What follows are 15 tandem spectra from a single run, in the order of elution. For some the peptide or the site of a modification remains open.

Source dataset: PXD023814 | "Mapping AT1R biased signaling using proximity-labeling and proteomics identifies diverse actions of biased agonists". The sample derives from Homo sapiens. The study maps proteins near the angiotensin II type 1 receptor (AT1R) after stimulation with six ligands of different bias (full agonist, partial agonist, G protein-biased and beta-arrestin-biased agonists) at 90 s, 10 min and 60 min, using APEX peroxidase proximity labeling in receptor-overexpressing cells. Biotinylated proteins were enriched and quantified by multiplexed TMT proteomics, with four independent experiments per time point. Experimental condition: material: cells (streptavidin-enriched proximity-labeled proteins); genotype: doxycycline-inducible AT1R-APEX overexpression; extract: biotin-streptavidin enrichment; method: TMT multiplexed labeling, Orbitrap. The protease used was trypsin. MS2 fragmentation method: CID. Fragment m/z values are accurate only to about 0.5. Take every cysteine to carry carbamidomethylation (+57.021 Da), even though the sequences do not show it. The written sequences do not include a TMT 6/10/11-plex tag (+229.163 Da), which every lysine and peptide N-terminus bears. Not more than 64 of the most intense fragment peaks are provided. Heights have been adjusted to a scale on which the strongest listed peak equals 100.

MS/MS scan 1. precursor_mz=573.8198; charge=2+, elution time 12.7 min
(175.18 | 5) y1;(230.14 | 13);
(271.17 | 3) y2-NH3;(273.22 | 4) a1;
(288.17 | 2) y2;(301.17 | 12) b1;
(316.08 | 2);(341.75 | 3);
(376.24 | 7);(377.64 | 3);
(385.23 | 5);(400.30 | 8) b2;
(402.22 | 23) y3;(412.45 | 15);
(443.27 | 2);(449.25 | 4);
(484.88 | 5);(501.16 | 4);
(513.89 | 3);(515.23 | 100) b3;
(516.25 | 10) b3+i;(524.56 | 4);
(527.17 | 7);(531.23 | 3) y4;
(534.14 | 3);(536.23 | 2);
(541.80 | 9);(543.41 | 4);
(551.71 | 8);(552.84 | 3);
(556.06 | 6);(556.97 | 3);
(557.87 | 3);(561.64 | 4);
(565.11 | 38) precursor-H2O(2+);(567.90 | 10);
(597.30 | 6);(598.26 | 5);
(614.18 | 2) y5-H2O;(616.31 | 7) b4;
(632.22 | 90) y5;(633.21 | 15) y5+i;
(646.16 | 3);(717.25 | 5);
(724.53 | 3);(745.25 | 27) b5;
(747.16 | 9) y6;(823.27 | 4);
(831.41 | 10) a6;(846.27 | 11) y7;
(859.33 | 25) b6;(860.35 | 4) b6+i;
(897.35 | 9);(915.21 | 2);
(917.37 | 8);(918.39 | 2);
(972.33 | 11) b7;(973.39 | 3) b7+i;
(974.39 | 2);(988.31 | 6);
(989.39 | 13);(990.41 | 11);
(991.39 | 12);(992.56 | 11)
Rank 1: AVDTENIR 99%

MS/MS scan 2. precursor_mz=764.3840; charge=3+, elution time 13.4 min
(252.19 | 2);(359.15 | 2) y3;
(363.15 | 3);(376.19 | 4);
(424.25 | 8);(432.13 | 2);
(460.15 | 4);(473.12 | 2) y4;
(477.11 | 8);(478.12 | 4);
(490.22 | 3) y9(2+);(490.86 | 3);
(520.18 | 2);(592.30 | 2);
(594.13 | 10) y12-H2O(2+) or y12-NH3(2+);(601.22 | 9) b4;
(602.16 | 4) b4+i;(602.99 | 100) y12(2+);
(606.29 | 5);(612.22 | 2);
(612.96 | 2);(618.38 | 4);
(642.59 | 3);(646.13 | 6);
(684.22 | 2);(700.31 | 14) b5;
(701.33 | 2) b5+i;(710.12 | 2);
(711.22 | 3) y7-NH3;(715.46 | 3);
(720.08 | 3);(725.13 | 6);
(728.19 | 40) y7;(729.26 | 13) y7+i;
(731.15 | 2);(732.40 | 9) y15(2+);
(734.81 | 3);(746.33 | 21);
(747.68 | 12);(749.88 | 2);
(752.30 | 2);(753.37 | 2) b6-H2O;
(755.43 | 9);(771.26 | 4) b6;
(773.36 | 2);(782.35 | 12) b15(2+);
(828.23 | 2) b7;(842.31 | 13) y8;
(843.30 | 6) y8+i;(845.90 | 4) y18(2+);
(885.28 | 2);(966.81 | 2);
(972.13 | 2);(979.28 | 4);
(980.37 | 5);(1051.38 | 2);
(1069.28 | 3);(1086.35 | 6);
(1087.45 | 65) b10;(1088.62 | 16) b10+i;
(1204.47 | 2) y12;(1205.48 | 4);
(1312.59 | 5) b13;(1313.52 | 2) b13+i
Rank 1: GAQDVAGGSN[Deamidated]PGAHNPSANLAR 70%; GAQDVAGGSNPGAHN[Deamidated]PSANLAR 20%

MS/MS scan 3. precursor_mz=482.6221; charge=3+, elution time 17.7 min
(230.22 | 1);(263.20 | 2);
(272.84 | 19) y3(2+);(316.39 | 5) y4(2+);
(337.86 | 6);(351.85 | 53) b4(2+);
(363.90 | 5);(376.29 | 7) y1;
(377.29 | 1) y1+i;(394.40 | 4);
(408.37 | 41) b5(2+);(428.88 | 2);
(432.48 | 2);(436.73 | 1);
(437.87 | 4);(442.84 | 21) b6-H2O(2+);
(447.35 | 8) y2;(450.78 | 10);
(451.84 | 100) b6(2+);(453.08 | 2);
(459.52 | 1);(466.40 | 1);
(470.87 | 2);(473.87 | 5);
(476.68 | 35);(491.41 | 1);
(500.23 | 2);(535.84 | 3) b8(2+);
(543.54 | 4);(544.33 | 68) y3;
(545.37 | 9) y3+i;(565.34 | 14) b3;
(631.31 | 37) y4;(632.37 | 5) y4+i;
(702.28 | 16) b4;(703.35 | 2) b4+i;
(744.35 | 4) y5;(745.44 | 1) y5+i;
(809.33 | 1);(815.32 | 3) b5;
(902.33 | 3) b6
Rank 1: TYAHLSPAK 99%

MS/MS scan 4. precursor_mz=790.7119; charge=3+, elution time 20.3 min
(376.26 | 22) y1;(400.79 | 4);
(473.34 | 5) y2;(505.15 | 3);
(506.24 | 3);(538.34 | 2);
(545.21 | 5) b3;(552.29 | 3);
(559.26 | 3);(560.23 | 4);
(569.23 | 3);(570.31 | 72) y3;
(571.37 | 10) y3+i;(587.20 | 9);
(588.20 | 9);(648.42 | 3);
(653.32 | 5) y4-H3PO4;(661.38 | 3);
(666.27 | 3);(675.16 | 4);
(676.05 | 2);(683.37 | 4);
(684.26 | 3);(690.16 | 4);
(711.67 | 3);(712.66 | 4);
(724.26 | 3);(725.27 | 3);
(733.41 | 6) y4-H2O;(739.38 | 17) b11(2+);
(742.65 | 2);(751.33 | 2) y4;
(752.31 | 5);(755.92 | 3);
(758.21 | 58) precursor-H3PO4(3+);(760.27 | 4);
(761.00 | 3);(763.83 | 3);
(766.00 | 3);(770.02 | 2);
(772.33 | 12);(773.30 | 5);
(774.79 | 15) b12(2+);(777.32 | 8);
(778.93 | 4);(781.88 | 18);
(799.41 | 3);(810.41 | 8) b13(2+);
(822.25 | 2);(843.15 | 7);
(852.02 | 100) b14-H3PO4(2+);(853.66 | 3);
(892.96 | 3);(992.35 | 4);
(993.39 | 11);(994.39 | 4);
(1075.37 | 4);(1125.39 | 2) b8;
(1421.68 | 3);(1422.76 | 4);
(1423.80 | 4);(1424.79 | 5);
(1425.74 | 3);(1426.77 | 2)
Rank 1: AEDMYSAQSHQAAT[Phospho]PPK 99%

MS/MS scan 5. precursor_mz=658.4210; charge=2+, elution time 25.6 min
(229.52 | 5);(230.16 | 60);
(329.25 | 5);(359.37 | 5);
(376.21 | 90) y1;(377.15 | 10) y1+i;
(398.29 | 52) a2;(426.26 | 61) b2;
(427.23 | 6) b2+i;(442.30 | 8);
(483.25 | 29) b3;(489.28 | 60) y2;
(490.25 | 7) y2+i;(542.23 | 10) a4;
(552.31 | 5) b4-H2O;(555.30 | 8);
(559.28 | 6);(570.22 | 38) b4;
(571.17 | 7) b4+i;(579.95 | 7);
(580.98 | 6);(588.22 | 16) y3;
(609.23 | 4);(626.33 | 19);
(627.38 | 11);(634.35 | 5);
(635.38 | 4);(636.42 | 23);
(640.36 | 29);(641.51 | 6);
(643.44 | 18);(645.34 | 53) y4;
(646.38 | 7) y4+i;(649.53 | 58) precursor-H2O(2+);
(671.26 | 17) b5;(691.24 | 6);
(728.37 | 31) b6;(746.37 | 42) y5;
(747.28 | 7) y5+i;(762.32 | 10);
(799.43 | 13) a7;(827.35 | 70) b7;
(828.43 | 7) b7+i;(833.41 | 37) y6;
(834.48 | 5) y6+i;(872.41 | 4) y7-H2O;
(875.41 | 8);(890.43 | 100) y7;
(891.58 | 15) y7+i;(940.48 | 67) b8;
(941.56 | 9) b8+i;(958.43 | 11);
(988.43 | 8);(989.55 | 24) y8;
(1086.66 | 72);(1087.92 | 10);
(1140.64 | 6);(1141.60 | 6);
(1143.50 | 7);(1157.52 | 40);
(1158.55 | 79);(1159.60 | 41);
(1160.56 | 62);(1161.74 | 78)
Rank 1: PVGSTGVIK 99%

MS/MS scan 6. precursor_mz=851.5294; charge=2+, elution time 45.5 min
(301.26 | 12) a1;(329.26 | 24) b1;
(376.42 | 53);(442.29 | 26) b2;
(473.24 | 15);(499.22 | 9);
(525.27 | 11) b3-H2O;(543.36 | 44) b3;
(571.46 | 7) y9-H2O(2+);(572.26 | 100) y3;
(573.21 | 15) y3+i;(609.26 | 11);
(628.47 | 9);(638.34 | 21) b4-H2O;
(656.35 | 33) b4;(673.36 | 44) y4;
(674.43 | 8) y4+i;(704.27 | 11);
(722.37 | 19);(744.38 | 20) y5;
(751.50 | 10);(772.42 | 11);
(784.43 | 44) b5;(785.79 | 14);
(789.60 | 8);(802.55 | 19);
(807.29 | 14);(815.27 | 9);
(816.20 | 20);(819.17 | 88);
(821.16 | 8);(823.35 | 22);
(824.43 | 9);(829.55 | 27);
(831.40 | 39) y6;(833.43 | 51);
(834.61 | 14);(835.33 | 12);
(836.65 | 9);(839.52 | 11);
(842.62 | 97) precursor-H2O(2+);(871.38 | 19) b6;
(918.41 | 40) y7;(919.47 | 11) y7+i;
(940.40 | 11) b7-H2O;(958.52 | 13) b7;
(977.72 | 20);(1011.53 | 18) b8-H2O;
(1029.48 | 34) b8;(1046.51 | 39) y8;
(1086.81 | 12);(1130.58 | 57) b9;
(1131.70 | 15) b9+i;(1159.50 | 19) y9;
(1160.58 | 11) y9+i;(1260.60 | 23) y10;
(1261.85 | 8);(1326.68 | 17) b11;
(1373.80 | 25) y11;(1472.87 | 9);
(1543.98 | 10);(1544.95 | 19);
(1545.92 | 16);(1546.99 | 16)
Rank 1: VLTIQSSATPVK 99%

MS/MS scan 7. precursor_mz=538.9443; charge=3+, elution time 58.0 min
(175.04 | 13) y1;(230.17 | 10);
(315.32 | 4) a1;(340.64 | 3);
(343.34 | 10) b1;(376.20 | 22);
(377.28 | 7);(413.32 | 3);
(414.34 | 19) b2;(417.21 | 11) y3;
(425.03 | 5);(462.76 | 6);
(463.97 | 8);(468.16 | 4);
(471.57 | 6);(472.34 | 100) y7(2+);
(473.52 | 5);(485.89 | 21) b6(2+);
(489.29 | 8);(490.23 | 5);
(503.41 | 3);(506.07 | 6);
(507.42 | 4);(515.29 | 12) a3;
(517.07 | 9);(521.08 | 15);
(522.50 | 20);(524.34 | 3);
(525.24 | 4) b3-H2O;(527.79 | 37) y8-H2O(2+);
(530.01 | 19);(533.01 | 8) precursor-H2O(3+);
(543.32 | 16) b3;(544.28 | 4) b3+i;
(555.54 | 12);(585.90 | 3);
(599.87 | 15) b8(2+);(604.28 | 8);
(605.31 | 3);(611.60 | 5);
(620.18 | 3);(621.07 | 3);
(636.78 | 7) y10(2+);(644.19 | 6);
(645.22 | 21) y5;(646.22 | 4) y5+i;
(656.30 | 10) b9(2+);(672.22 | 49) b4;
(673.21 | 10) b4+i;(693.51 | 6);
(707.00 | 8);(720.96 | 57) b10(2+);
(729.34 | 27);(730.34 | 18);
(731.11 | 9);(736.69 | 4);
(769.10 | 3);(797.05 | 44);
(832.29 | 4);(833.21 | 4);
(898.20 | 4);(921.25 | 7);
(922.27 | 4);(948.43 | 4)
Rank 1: IAEEFEVELER with a sodium ion in place of a proton (+21.982 Da) (unlocalised) 90%

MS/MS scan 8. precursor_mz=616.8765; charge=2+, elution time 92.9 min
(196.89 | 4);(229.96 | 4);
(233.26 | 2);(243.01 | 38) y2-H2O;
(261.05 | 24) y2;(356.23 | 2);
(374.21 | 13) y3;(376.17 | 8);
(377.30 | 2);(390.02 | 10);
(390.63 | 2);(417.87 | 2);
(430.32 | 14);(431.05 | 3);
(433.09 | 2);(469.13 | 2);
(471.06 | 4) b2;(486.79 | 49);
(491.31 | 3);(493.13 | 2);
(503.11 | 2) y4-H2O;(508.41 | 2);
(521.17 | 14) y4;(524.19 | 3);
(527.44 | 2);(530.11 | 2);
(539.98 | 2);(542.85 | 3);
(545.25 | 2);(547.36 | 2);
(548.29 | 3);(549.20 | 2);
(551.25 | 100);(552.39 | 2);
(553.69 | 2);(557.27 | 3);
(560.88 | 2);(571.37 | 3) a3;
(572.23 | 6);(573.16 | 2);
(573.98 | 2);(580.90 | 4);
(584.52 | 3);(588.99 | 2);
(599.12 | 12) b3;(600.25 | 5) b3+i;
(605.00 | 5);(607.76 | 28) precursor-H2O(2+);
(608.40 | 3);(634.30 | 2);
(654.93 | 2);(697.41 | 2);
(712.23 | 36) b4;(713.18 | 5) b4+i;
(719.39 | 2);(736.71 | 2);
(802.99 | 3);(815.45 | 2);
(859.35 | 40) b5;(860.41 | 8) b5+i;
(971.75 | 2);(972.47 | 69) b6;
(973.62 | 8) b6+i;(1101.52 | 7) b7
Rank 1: LQQIFIEL 90%; LQQLFIEL 10%

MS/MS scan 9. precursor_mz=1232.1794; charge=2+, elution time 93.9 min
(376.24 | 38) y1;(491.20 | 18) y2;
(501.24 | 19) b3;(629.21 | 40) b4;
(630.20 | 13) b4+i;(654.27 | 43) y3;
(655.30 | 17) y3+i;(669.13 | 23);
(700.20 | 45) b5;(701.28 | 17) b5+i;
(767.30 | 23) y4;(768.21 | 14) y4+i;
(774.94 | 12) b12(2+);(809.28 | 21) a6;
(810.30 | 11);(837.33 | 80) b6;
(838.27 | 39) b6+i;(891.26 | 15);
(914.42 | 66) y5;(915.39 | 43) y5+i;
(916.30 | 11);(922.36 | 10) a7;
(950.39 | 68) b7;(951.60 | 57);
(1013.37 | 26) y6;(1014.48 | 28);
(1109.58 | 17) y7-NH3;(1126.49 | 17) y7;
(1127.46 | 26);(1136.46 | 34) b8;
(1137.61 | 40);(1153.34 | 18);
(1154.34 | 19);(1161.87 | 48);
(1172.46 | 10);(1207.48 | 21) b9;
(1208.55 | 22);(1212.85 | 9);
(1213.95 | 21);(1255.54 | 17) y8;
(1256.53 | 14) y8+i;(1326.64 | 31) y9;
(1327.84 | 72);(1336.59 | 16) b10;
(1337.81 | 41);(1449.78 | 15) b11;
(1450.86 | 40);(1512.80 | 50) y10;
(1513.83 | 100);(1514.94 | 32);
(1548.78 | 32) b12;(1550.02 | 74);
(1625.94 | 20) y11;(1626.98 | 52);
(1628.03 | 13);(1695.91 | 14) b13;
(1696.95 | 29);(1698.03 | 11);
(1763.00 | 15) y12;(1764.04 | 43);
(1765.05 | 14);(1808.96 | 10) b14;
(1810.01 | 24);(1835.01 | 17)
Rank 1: AAEQAHLWAELVFLYDK as its M+1 isotope 99%

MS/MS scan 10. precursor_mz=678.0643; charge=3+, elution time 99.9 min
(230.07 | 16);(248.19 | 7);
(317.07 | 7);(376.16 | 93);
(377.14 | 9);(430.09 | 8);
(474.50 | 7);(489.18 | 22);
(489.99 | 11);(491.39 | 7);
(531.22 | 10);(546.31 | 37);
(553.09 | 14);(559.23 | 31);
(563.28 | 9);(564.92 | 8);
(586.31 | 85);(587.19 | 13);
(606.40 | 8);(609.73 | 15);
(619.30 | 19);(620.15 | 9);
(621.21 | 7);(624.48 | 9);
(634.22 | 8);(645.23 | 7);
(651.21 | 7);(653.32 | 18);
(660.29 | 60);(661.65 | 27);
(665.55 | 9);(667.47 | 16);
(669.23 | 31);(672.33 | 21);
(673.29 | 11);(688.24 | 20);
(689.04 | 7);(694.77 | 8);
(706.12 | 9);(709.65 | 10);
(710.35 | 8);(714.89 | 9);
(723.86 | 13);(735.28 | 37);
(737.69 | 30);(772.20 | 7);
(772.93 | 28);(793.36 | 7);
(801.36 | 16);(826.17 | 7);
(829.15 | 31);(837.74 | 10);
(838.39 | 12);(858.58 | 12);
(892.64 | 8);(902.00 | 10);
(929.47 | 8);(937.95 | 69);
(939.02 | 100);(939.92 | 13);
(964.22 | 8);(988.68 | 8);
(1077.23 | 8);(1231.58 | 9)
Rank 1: none found

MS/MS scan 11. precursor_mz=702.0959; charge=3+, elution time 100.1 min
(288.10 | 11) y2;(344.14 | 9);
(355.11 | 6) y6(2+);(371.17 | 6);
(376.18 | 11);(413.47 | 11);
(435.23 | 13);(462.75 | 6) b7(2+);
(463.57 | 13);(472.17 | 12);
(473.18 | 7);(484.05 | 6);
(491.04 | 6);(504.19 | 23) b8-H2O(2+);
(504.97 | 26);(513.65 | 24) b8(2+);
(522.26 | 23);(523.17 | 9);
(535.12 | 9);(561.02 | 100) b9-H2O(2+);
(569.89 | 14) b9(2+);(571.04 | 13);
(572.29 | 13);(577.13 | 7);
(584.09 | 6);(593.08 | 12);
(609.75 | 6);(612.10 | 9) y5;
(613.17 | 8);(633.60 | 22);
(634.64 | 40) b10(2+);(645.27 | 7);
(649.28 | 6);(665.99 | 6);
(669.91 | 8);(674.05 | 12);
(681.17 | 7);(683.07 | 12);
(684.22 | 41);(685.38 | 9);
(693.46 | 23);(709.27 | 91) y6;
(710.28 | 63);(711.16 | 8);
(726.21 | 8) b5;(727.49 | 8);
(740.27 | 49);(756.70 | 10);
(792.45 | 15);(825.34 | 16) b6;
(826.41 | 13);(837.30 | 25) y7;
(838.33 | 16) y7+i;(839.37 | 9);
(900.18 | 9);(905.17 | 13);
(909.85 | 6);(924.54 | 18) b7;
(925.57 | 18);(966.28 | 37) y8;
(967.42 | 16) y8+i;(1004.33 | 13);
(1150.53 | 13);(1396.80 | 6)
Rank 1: ALQALVVTLEQPPNLLR 99%

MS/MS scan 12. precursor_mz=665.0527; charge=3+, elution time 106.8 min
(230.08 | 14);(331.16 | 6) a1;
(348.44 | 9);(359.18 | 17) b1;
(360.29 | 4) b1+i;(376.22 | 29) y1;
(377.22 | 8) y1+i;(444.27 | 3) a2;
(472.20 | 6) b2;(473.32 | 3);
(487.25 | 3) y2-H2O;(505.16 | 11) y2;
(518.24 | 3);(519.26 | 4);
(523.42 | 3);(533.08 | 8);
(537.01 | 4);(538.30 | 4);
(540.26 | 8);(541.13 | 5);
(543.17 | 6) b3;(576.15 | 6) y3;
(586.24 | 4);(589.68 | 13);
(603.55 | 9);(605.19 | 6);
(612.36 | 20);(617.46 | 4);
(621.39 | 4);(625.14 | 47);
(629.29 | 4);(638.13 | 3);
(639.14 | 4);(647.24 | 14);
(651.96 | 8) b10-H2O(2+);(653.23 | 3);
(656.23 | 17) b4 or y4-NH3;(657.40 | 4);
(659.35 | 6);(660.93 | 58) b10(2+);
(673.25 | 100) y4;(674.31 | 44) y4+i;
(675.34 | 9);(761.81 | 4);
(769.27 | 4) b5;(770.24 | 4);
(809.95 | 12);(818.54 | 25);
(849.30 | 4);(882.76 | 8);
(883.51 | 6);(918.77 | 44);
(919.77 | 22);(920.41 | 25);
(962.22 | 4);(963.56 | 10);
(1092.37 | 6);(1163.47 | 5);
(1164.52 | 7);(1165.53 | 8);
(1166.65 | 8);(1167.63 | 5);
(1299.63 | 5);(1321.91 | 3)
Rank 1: ELAILLGMLDPAEK, carrying a sodium ion in place of a proton (+21.982 Da) at an undetermined site 90%

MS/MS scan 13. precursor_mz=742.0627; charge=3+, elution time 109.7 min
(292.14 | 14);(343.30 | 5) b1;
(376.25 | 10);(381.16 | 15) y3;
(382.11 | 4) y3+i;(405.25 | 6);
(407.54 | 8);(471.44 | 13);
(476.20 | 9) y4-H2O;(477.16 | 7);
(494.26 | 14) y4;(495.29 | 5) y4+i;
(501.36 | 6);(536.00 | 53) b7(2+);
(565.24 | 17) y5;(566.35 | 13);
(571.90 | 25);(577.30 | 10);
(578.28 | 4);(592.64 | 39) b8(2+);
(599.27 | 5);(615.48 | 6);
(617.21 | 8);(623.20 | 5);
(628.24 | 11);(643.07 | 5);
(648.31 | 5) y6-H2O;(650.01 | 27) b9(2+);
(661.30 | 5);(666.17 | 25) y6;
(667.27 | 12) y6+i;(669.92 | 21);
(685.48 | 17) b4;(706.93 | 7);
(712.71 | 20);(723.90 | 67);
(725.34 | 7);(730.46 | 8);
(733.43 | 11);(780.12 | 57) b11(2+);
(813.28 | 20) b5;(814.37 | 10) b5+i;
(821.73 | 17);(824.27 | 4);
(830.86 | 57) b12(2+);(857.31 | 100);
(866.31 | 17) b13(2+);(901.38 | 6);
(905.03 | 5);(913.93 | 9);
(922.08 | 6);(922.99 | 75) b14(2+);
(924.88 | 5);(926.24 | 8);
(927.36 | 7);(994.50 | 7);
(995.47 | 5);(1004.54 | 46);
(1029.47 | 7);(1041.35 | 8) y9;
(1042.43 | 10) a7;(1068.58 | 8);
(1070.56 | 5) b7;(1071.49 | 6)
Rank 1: LDNLQQEIDFLTALYQA 90%

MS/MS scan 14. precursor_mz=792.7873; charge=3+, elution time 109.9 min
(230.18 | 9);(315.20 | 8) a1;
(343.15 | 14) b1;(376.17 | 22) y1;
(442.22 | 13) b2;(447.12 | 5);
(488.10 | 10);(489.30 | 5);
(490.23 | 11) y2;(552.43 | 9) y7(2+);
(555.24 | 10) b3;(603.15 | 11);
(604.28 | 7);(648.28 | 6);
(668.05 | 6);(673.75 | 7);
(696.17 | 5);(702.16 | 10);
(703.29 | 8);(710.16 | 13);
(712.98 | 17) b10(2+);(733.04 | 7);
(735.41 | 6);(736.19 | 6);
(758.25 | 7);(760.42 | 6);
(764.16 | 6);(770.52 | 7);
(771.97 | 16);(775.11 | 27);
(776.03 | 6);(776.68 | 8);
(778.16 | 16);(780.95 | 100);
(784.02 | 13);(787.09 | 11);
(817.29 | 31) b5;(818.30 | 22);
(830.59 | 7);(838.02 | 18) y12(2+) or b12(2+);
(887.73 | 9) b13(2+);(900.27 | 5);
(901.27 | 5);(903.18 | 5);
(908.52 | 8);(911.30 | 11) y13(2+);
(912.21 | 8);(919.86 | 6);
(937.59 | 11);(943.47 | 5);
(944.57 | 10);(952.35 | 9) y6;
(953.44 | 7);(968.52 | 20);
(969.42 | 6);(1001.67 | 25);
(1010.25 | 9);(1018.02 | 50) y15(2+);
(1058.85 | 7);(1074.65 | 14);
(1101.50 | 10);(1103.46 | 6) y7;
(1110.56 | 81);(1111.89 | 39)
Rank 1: IVLFDTLLEEYSVLNK, carrying a sodium ion in place of a proton (+21.982 Da) at an undetermined site 90%

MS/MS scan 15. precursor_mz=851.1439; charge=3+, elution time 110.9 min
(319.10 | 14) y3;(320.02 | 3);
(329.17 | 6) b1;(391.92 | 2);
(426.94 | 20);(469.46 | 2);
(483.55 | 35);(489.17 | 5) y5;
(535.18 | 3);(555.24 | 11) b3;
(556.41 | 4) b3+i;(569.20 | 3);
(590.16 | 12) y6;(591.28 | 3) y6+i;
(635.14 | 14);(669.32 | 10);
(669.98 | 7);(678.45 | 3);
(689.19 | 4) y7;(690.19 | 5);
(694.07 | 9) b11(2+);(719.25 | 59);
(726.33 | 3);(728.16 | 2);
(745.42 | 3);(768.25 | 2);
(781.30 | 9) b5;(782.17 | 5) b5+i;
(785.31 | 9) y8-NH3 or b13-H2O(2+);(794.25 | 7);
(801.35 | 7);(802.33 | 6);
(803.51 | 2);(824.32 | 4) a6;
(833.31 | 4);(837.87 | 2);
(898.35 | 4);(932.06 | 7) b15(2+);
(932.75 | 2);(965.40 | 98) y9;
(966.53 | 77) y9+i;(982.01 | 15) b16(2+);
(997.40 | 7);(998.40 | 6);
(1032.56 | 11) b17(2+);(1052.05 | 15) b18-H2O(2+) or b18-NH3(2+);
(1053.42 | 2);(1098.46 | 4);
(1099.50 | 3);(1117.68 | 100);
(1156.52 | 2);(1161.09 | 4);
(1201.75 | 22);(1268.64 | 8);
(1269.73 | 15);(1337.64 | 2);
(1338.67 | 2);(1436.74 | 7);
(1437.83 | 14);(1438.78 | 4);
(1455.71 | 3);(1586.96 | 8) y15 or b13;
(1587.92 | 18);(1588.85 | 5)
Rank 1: VPEPEAIPPNILSYLVTGISVN 90%